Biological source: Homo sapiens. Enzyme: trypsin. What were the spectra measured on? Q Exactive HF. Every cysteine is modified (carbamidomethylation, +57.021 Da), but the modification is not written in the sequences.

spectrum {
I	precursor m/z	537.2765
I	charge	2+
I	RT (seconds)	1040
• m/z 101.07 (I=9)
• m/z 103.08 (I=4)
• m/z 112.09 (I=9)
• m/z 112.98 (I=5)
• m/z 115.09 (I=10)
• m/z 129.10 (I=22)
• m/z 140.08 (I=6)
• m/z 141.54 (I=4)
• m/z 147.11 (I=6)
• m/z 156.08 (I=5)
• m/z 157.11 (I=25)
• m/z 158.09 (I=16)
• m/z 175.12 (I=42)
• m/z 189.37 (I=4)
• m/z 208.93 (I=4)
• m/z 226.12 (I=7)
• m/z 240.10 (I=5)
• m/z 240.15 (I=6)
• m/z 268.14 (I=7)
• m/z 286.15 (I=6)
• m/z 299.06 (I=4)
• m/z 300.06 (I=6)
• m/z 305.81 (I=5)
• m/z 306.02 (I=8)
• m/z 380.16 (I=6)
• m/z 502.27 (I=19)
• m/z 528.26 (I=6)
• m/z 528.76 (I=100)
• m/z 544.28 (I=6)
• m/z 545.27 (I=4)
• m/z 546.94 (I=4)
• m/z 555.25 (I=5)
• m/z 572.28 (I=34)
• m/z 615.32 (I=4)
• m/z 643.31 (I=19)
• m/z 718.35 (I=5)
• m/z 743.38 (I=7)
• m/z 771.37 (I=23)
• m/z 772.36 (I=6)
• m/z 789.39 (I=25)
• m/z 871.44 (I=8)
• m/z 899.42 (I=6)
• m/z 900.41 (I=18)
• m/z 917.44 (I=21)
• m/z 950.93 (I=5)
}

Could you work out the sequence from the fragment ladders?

The precursor is at m/z 537.2765, its charge is 2+, and its neutral mass is 1072.538 Da.

The y-ion series, read from the C-terminus, with a start of 19.018 (water plus a proton):
y1 175.12: +156.10 = R
y? 502.27: +327.15 = an unresolved gap
y? 718.35: +216.08 = a gap that may be D + T, or E + S (this step gives no order)
y? 789.39: +71.04 = A
y? 917.44: +128.05 = Q
Delta mass, final y ion to intact peptide (MH+): 156.11 = R

b series | from N-terminus | start H+ (1.007):
b? 572.28: +571.27 = an unresolved gap
b? 643.31: +71.03 = A
b? 771.37: +128.06 = Q
b? 899.42: +128.05 = Q
Gap from the last b ion to MH+ - H2O: 156.12 = R

Sequence with mass gaps: RQA(216.08 Da)AQQR.

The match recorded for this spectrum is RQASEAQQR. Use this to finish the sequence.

SE weighs 216.075, for the gap of 216.08.
Whole peptide: calculated 1072.537 Da, measured 1072.538.

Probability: 99%
Marked peaks:
m/z 175.12: y(1) +R
m/z 502.27: y(4) +AQQ
m/z 718.35: y(6) +SE
m/z 789.39: y(7) +A
m/z 917.44: y(8) +Q
m/z 572.28: b(5)
m/z 643.31: b(6) +A
m/z 771.37: b(7) +Q
m/z 899.42: b(8) +Q
m/z 157.11: y(1)-H2O
m/z 158.09: y(1)-NH3
m/z 286.15: y(2)-NH3
m/z 772.36: y(7)-NH3
m/z 900.41: y(8)-NH3
m/z 268.14: b(2)-NH3
m/z 555.25: b(5)-NH3
m/z 544.28: a(5)
m/z 615.32: a(6)
m/z 743.38: a(7)
m/z 871.44: a(8)
m/z 528.26: prec-H2O²⁺
m/z 528.76: prec-NH3²⁺
m/z 101.07: immonium Q
m/z 112.09: immonium R-NH3